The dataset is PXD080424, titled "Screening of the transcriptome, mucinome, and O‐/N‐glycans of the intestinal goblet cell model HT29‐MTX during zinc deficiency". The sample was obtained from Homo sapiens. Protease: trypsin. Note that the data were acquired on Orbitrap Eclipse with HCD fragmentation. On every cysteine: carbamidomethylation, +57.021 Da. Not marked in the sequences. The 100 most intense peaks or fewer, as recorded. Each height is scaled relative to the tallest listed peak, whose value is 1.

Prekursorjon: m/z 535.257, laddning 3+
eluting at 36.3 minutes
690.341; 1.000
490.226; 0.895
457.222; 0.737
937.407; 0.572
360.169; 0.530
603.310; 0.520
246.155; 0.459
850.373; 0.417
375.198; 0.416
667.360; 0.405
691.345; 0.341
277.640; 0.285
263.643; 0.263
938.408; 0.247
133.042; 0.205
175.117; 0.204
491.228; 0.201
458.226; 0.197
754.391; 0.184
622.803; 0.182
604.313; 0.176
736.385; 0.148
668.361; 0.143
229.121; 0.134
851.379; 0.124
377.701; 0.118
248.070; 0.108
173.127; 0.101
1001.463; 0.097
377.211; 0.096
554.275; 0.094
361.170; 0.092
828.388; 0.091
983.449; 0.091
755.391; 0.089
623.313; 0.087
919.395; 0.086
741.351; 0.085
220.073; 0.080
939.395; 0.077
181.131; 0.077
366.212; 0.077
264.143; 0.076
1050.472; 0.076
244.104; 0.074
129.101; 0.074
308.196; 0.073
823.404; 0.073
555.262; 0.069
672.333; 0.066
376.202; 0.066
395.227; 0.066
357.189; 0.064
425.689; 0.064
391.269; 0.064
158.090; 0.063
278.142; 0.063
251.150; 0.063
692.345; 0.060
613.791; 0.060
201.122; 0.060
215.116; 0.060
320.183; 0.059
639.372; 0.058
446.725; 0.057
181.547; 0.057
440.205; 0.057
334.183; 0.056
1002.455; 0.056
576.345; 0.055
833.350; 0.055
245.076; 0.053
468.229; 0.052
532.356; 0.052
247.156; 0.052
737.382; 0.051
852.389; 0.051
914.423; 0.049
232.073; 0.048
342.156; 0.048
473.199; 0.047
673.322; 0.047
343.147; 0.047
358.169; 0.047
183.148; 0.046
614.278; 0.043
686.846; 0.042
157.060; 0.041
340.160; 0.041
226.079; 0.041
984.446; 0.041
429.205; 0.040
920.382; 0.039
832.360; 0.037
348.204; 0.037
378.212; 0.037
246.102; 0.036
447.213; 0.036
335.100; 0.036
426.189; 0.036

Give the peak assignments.
mz,ion
175.117,y1 +R
246.155,y2 +A
375.198,y3 +E
490.226,y4 +D
603.310,y5 +L
690.341,y6 +S
850.373,y7 +C
425.689,y7^2
937.407,y8 +S
622.803,y11^2 +PPL
360.169,b3 +KAC
457.222,b4 +P
554.275,b5 +P
277.640,b5^2
667.360,b6 +L
334.183,b6^2
754.391,b7 +S
377.701,b7^2
914.423,b8 +C
1001.463,b9 +S
158.090,y1-NH3
357.189,y3-H2O
358.169,y3-NH3
473.199,y4-NH3
672.333,y6-H2O
673.322,y6-NH3
832.360,y7-H2O
833.350,y7-NH3
919.395,y8-H2O
920.382,y8-NH3
613.791,y11-H2O^2
342.156,b3-H2O
343.147,b3-NH3
736.385,b7-H2O
983.449,b9-H2O
173.127,int LS-CO
201.122,int LS
220.073,int SC-CO
232.073,int AC
245.076,int DE
248.070,int SC
308.196,int PPL
335.100,int SCS
395.227,int PPLS
468.229,int CPPL
555.262,int PPLSC
133.042,imm(C(cam))
247.156,y2+i
278.142,b5^2+i
361.170,b3+i
376.202,y3+i
426.189,y7^2+i
458.226,b4+i
491.228,y4+i
604.313,y5+i
668.361,b6+i
691.345,y6+i
692.345,y6+2i
755.391,b7+i
851.379,y7+i
852.389,y7+2i
938.408,y8+i
984.446,b9-H2O+i

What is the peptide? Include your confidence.
KACPPLSCSLDEAR
Assignment confidence: 99%

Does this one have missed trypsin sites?
1, on the C-terminal side of K1.

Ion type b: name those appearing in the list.
b3, b4, b5, b6, b7, b8 and b9.